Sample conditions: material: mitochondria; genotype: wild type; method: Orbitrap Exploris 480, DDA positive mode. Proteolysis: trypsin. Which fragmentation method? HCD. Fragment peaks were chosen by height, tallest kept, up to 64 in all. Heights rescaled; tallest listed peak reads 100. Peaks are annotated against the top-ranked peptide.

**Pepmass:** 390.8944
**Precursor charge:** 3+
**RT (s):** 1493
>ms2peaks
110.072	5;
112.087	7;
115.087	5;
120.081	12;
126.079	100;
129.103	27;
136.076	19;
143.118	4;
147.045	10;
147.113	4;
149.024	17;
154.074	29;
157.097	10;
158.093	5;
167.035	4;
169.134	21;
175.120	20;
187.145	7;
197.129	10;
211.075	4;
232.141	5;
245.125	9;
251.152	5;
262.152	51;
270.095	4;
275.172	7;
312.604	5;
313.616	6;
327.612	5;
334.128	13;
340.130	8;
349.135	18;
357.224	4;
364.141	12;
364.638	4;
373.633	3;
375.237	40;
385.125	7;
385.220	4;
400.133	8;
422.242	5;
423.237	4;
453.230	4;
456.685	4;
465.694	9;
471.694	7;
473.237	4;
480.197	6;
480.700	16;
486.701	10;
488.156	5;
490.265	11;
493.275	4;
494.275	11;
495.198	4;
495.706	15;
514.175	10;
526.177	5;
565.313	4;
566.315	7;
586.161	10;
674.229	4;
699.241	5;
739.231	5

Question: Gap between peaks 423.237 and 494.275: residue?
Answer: The gap is 71.038, which matches alanine (A), residue mass 71.037.

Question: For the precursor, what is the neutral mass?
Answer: 1169.661 Da. Working: subtract the proton mass 1.00728 from the m/z, then multiply by 3.

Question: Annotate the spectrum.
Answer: y2 275.172, y3 422.242, y4 493.275, b2 251.152, b2^2 126.079, b4 423.237, b5 494.275, prec-17^3 385.220, imm(H) 110.072, imm(F) 120.081

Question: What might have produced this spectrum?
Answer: IHTAAIAAFKQ (prob. 99%)

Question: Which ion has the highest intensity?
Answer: The peak at m/z 126.079 comes from b2^2, that is, the first 2 residues (IH), charge 2+.

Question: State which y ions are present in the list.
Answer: y2, y3 and y4.